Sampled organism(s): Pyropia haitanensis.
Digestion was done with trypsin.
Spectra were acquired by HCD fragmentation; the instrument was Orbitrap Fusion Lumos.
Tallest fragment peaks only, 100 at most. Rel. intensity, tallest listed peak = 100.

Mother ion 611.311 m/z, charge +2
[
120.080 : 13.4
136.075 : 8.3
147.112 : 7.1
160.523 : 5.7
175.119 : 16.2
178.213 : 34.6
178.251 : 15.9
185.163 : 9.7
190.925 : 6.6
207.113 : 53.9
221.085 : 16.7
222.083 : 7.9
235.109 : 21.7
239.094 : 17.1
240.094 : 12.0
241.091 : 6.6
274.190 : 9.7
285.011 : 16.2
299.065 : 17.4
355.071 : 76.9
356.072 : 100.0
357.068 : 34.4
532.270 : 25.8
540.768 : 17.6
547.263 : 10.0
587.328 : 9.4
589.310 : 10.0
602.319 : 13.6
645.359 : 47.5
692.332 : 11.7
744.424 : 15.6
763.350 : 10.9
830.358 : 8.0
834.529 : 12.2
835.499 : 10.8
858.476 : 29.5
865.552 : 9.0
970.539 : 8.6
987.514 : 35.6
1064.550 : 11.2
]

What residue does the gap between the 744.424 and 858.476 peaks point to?
The distance between the peaks is 114.052, which fits the residue mass of asparagine (N), 114.043.

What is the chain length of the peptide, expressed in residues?
The peptide is 10 residues long.

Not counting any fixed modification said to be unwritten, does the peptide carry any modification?
None.

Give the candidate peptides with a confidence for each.
#1 SFENVLEEVR (0.99)

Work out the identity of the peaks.
120.080 imm F, 175.119 y1, 207.113 a2, 235.109 b2, 274.190 y2, 532.270 y4, 645.359 y5, 744.424 y6, 858.476 y7, 987.514 y8

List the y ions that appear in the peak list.
y1, y2, y4, y5, y6, y7 and y8.